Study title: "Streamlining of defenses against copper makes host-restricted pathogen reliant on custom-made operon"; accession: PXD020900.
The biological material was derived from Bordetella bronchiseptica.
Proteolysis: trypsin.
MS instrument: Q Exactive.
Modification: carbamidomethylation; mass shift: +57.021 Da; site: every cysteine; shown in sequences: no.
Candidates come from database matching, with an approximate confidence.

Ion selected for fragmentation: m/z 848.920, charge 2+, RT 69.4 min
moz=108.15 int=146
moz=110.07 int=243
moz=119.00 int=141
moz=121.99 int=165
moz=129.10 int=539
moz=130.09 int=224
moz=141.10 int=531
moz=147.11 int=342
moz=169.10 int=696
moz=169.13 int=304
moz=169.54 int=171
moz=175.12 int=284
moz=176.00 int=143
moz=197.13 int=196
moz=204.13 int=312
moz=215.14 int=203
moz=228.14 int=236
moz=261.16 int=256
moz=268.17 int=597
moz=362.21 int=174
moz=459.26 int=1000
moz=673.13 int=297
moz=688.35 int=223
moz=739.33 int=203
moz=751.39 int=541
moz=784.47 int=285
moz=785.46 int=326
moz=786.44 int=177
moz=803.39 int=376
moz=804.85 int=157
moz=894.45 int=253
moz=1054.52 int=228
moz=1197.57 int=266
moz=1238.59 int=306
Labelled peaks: 459.26 (y5) | 169.10 (b2) | 268.17 (b3) | 129.10 (y1-H2O) | 141.10 (a2) | 803.39 (y8) | 147.11 (y1) | 204.13 (y2) | 1238.59 (b12) | 169.13 (internal PV-CO) | 1197.57 (y12) | 261.16 (y3) | 894.45 (b9) | 110.07 (imm(H)) | 130.09 (y1-NH3) | 688.35 (y7) | 197.13 (internal PV) | 362.21 (y4)
Leading candidate: APVMTGSHIDTQPTGGK
Estimated confidence: 0.99
Other contenders: none close
Chemical formula: C71H117N21O25S; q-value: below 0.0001; Source protein: Amidase, hydantoinase/carbamoylase family (L490_2451, A0ABR4RHP7); Protein positions: 79-95; Protein's organism: Bordetella bronchiseptica; Residues whose order the peaks leave open: A1-P2, M4-T5, G6-I9, T11-Q12